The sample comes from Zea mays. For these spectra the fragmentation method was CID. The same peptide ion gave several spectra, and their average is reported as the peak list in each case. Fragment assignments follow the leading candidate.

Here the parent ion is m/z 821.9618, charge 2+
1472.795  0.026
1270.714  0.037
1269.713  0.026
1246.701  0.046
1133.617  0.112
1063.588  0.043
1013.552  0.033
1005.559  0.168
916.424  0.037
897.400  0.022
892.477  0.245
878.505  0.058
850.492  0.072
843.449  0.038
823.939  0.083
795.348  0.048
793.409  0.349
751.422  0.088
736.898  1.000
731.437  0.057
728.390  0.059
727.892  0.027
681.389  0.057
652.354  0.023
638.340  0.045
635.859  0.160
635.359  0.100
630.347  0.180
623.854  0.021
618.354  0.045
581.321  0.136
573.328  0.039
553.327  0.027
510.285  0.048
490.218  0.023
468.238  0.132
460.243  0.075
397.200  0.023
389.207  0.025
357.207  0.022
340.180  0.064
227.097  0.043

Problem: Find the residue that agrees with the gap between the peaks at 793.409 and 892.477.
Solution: Measured gap 99.068 versus residue mass 99.068: a match to valine (V).

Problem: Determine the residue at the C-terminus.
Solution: R, that is, arginine.

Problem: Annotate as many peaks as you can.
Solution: 389.207 (y3 +VDR), 460.243 (y4 +A), 573.328 (y5 +I), 630.347 (y6 +G), 793.409 (y7 +Y), 892.477 (y8 +V), 1005.559 (y9 +L), 1133.617 (y10 +Q), 1246.701 (y11 +L), 623.854 (y11²⁺), 1472.795 (y13 +PE), 736.898 (y13²⁺), 397.200 (b4), 510.285 (b5 +L), 638.340 (b6 +Q), 751.422 (b7 +L), 850.492 (b8 +V), 1013.552 (b9 +Y), 727.892 (y13-H2O²⁺), 728.390 (y13-NH3²⁺), 227.097 (int PE), 340.180 (int PEL), 468.238 (int PELQ), 581.321 (int PELQL)

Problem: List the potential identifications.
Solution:
* AVPELQLVYGIAVDR, near certain, 99%